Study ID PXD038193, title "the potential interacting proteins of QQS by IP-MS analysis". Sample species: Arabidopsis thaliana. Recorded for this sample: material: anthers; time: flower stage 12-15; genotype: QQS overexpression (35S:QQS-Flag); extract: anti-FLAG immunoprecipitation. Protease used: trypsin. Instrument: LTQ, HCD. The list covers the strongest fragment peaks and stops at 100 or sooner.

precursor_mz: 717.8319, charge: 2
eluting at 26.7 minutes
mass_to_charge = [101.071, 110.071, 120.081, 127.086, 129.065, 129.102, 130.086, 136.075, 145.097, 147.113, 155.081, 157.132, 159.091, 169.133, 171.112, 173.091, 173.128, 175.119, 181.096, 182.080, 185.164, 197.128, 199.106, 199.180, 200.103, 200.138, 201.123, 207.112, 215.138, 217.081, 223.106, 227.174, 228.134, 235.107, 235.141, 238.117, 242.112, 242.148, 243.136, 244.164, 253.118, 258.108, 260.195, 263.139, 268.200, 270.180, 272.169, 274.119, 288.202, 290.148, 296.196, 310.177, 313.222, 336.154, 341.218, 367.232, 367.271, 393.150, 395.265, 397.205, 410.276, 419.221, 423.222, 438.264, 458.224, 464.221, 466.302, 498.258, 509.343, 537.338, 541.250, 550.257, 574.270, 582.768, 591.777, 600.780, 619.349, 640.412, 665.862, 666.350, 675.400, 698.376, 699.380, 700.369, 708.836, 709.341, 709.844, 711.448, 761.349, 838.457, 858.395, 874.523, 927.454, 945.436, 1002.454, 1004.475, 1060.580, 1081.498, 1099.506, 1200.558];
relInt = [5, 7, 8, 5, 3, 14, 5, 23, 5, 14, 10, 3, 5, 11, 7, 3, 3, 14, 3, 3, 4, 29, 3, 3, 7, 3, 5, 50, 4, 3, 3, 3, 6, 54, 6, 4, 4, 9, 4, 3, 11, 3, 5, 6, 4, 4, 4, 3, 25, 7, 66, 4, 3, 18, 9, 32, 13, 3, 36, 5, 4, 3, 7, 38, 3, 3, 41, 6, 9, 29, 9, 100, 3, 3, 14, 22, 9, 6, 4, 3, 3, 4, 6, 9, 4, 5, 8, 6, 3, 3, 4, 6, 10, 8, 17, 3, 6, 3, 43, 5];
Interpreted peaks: 120.081 [imm. F]; 129.102 [y1-H2O]; 130.086 [y1-NH3]; 136.075 [imm. Y]; 147.113 [y1]; 207.112 [a2]; 235.107 [b2]; 242.112 [int. PGS]; 310.177 [y2]; 336.154 [b3]; 397.205 [y3]; 464.221 [y8-H2O²⁺]; 498.258 [y4]; 541.250 [y10-H2O²⁺]; 550.257 [y10²⁺]; 591.777 [y11-H2O²⁺]; 600.780 [y11²⁺]; 698.376 [y6]; 708.836 [p-H2O²⁺]; 709.341 [p-H2O²⁺+i]; 709.844 [p-H2O²⁺+2i]; 858.395 [y7]; 945.436 [y8]; 1002.454 [y9]; 1081.498 [y10-H2O]; 1099.506 [y10]; 1200.558 [y11]
Putative IDs:
#1 SFTPGSC[Carbamidomethyl]SLTSYK	99%
Formula: C62H95N15O22S | Calculated monoisotopic mass: 1433.6497 Da | Mass error: -0.3 ppm | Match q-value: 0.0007 | Observed mass: 1433.649 Da | Cleavage: one end was not made by the enzyme